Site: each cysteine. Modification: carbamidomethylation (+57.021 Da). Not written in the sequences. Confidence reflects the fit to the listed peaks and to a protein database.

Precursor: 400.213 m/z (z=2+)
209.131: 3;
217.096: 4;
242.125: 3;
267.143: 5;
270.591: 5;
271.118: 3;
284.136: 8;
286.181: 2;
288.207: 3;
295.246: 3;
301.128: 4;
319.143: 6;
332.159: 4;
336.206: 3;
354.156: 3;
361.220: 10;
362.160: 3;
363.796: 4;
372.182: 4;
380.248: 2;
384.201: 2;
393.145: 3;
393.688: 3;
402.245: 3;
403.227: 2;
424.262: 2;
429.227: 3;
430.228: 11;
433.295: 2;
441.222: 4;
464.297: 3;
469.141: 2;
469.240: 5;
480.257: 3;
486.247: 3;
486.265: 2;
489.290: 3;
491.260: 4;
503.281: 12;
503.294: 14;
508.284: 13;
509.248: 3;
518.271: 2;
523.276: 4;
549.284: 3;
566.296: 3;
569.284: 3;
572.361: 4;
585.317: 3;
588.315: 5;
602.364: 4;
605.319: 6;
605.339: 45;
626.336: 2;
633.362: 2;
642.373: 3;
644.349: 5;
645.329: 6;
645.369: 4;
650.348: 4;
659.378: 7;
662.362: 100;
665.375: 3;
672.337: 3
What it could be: {"HGPFSVR": 0.98}
Chemical formula: C36H54N12O9
Bond coverage: 4 of 6
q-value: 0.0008
Species: Caulobacter vibrioides
Annotation: y3 at 361.220, y4 at 508.284, y5 at 605.339, y6 at 662.362, y4-NH3 at 491.260, y5-NH3 at 588.315, y6-H2O at 644.349, y6-NH3 at 645.329, PFS internal at 332.159

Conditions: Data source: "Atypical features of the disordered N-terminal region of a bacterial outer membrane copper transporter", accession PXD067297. Source species: Caulobacter vibrioides NA1000. Sample details: strain: NA1000; medium: PYE. Proteins were cut into peptides with trypsin. MS instrument: timsTOF Pro.